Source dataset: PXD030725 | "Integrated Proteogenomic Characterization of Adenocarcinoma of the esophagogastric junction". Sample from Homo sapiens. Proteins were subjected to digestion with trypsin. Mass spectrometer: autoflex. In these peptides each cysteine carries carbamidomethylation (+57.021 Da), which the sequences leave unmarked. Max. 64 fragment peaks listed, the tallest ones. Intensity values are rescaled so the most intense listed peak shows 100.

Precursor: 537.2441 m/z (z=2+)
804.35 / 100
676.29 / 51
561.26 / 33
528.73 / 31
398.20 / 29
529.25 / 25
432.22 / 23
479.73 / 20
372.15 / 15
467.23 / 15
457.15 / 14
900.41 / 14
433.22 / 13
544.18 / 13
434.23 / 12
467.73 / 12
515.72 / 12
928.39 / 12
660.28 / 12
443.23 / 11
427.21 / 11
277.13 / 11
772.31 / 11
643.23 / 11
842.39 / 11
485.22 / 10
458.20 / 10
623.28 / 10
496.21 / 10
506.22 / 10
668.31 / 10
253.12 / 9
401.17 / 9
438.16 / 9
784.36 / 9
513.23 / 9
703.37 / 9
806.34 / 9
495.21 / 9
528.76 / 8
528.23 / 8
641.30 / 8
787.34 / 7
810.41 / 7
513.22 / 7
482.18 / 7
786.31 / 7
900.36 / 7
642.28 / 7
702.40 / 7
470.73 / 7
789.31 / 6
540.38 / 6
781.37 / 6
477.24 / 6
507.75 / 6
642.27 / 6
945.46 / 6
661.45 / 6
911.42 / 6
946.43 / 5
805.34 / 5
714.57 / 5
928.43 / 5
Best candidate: [+26.0157]-DKQDEEQR (fair, 75%); other (speculative, 25%)
Observed mass: 1072.474 Da
Matched peaks: 432.22 is y3; 561.26 is y4; 676.29 is y5; 804.35 is y6; 398.20 is b3; 513.23 is b4; 642.27 is b5; 253.12 is b2-NH3; 495.21 is b4-H2O; 496.21 is b4-NH3; 528.73 is parent-NH3 2+